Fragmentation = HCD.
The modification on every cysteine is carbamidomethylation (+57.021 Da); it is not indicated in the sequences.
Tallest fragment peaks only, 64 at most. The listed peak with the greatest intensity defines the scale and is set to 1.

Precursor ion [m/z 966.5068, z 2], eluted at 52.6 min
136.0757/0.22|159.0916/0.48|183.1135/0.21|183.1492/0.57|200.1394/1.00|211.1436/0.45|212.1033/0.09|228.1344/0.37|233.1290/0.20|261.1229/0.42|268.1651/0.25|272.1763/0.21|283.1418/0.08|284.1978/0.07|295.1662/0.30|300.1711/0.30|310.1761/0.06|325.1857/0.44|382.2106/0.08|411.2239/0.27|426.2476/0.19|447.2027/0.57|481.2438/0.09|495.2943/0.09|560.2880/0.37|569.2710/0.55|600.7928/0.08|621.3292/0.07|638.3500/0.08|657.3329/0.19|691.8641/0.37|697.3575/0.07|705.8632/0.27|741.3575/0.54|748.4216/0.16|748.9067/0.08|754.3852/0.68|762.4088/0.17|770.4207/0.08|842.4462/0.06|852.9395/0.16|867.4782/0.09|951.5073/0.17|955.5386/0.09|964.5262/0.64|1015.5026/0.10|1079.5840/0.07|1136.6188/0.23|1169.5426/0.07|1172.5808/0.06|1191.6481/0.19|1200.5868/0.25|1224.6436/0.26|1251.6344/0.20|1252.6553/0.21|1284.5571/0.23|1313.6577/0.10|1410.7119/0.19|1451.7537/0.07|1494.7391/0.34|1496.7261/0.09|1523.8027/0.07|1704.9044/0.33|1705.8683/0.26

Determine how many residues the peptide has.
16 residues long.

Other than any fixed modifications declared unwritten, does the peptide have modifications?
No, none.

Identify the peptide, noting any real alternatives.
- NLPLGWDGKPIPYWLY [99%]

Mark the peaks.
y2 (295.1662) | y3 (481.2438) | y5 (741.3575) | y7 (951.5073) | y8 (1079.5840) | y9 (1136.6188) | y10 (1251.6344) | y12 (1494.7391) | y14 (1704.9044) | y14^2+ (852.9395) | b2 (228.1344) | b3 (325.1857) | b5 (495.2943) | b11 (1191.6481) | b13 (1451.7537) | y9-17^2+ (560.2880) | a2 (200.1394) | internal-PLG (268.1651) | internal-PYW (447.2027) | internal-PLGWD (569.2710) | internal-PIPYWL (770.4207) | immonium Y (136.0757) | immonium W (159.0916)